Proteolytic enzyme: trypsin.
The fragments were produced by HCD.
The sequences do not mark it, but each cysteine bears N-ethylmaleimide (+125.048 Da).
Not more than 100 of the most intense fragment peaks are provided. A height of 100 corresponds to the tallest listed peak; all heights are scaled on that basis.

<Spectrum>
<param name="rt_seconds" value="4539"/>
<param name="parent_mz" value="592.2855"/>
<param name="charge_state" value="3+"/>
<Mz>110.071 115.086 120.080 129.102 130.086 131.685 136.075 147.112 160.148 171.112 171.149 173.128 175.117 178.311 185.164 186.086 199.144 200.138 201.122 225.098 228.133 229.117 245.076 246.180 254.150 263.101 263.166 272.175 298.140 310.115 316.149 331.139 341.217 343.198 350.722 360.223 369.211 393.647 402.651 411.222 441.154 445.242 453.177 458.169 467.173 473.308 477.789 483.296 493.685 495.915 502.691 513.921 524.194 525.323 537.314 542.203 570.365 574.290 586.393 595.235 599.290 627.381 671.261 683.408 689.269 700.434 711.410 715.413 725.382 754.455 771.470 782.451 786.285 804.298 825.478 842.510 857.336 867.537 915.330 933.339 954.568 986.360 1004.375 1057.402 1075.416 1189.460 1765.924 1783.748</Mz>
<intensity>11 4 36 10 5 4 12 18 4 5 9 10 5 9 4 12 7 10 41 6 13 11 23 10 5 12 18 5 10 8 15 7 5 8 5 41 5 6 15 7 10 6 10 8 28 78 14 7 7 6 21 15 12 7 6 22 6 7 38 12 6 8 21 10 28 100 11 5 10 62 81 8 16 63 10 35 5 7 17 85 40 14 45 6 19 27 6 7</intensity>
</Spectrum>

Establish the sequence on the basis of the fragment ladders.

A neutral mass of 1773.835 Da follows from the precursor at m/z 592.2855 with charge 3+.

y fragments, read from the C-terminus, starting with one water and one proton (19.018):
y1 147.112: +128.094 = K
y2 246.180: +99.068 = V
y3 360.223: +114.043 = N
y4 473.308: +113.085 = L/I
y5 586.393: +113.085 = L/I
y6 700.434: +114.041 = N
y7 771.470: +71.036 = A
y8 842.510: +71.040 = A
Beyond the last y ion, up to the whole peptide (MH+): 932.33 = an open gap

The b series is read from the N-terminus and starts from a proton (1.007):
b(n) 310.115: +309.108 = an open gap
b(n) 441.154: +131.039 = M
b(n) 542.203: +101.049 = T
b(n) 689.269: +147.066 = F
b(n) 804.298: +115.029 = D
b(n) 933.339: +129.041 = E
b(n) 1004.375: +71.036 = A
b(n) 1075.416: +71.041 = A
b(n) 1189.460: +114.044 = N

That gives [309.108]MTFDEAANLLNVK; these steps do not settle the rest. Read L as L or I.

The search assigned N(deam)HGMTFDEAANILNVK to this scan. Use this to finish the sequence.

309.108 = N(deam)HG (calculated 309.107)
Its calculated mass is 1773.836 Da, and the precursor gives 1773.835.

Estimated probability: 98%
What each peak is:
  110.071 Imm-H
  120.080 Imm-F
  129.102 y1-H2O
  130.086 y1-NH3
  147.112 y1
  186.086 int(AN)
  200.138 int(NI-CO)
  225.098 a2
  228.133 int(NI)
  245.076 int(DE)
  246.180 y2
  263.101 int(FD)
  310.115 b3
  341.217 int(NIL)
  343.198 y3-NH3
  350.722 y6^2
  360.223 y3
  393.647 b7-H2O^2
  402.651 b7^2
  441.154 b4
  458.169 b8-H2O^2
  467.173 b8^2
  473.308 y4
  493.685 b9-H2O^2
  502.691 b9^2
  524.194 b5-H2O
  542.203 b5
  586.393 y5
  595.235 b11^2
  671.261 b6-H2O
  683.408 y6-NH3
  689.269 b6
  700.434 y6
  771.470 y7
  786.285 b7-H2O
  804.298 b7
  825.478 y8-NH3
  842.510 y8
  915.330 b8-H2O
  933.339 b8
  986.360 b9-H2O
  1004.375 b9
  1057.402 b10-H2O
  1075.416 b10
  1189.460 b11